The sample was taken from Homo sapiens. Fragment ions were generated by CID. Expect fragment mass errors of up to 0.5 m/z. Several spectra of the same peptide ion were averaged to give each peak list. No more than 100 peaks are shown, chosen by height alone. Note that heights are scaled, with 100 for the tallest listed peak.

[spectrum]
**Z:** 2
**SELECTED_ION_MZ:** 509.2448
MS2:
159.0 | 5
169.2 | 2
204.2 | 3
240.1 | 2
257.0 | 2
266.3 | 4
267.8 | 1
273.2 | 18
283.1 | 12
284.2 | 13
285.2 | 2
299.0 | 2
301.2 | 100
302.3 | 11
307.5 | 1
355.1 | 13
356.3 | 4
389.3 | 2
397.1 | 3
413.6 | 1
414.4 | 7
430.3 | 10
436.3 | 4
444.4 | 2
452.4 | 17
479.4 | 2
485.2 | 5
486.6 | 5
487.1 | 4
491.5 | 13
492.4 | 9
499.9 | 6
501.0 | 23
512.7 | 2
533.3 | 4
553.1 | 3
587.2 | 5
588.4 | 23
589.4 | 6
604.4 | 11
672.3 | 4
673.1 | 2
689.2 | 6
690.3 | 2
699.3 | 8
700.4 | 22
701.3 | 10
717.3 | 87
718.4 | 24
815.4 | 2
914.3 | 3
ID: NWECAIPGK (very high)
PTMs: none; Formula: C45H68N12O13S; Calculated mass: 1016.4750 Da; Backbone bonds with an ion: 5 of 8; Order not shown by the fragments: W2-E3, I6-P7, G8-K9
Annotated peaks: 159.0 (imm W) | 204.2 (y2) | 273.2 (a2) | 283.1 (b2-18 or y3-18) | 284.2 (b2-17 or y3-17) | 301.2 (b2 or y3) | 414.4 (y4) | 430.3 (b3) | 452.4 (y8^2+) | 533.3 (b4) | 587.2 (b5-17) | 588.4 (y6) | 589.4 (y6 isotope) | 604.4 (b5) | 699.3 (b6-18 or y7-18) | 700.4 (b6-17 or y7-17) | 717.3 (y7 or b6)